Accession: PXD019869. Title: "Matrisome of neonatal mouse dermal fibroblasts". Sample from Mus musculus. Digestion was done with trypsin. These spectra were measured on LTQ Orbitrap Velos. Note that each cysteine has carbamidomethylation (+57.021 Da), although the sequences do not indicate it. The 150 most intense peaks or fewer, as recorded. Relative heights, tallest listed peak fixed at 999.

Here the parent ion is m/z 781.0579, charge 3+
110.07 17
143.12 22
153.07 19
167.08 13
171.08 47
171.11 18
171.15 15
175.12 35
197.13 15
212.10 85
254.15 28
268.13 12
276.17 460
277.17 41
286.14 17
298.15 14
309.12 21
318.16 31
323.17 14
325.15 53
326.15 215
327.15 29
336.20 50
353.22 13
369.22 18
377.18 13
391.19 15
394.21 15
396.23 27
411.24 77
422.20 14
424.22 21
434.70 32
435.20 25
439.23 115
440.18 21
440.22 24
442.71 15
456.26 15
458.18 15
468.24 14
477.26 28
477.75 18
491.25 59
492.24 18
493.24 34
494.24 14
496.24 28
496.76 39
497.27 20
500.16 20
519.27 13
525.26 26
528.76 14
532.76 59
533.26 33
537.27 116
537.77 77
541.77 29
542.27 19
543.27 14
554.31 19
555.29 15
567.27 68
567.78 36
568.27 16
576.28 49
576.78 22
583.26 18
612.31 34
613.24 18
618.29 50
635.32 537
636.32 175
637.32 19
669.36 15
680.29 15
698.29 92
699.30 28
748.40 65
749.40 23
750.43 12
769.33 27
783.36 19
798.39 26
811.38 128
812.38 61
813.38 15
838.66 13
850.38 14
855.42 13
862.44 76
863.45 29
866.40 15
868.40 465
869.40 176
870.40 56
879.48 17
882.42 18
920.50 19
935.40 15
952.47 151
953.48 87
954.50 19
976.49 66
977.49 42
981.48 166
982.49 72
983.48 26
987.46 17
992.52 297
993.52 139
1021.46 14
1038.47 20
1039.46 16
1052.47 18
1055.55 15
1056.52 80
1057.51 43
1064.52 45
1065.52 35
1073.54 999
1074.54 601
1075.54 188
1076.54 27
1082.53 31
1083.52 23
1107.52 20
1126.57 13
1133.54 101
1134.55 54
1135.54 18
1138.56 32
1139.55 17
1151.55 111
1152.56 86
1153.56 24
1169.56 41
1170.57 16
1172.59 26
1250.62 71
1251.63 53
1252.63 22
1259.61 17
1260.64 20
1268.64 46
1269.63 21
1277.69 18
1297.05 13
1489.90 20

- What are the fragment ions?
  175.12 (y1) | 276.17 (y2) | 391.19 (y3) | 635.32 (y5) | 318.16 (y5++) | 748.40 (y6) | 862.44 (y7) | 976.49 (y8) | 1073.54 (y9) | 537.27 (y9++) | 336.20 (b3) | 496.24 (b4) | 583.26 (b5) | 698.29 (b6) | 811.38 (b7) | 868.40 (b8) | 434.70 (b8++) | 981.48 (b9) | 491.25 (b9++) | 1082.53 (b10) | 541.77 (b10++) | 1169.56 (b11) | 1268.64 (b12) | 618.29 (y5-NH3) | 1056.52 (y9-NH3) | 528.76 (y9-NH3++) | 680.29 (b6-H2O) | 1064.52 (b10-H2O) | 532.76 (b10-H2O++) | 1151.55 (b11-H2O) | 576.28 (b11-H2O++) | 1250.62 (b12-H2O) | 171.15 (a2) | 143.12 (internal LG-CO) | 171.11 (internal LG) | 197.13 (internal VP) | 212.10 (internal PN) | 286.14 (internal DLG) | 326.15 (internal PNN) | 439.23 (internal PNNI) | 500.16 (internal HCSD) | 110.07 (imm. H) | 277.17 (y2 13C) | 327.15 (internal PNN 13C) | 435.20 (b8++ 13C) | 533.26 (b10-H2O++ 13C) | 537.77 (y9++ 13C) | 542.27 (b10++ 13C) | 576.78 (b11-H2O++ 13C) | 636.32 (y5 13C) | 637.32 (y5 13C2) | 699.30 (b6 13C) | 749.40 (y6 13C) | 812.38 (b7 13C) | 813.38 (b7 13C2) | 869.40 (b8 13C) | 870.40 (b8 13C2) | 977.49 (y8 13C) | 982.49 (b9 13C) | 983.48 (b9 13C2) | 1057.51 (y9-NH3 13C) | 1074.54 (y9 13C) | 1075.54 (y9 13C2) | 1076.54 (y9 13C3) | 1152.56 (b11-H2O 13C) | 1153.56 (b11-H2O 13C2) | 1170.57 (b11 13C) | 1251.63 (b12-H2O 13C) | 1252.63 (b12-H2O 13C2) | 1269.63 (b12 13C)

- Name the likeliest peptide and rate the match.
  VVHCSDLGLTSVPNNIPFDTR (high)

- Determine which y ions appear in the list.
  y1, y2, y3, y5, y6, y7, y8 and y9.

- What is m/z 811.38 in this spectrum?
  Peak m/z 811.38 -> b7: the first 7 residues (VVHCSDL), charge 1+.

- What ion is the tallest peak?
  Ion: y9. m/z: 1073.54. Corresponds to the last 9 residues (PNNIPFDTR), charge 1+.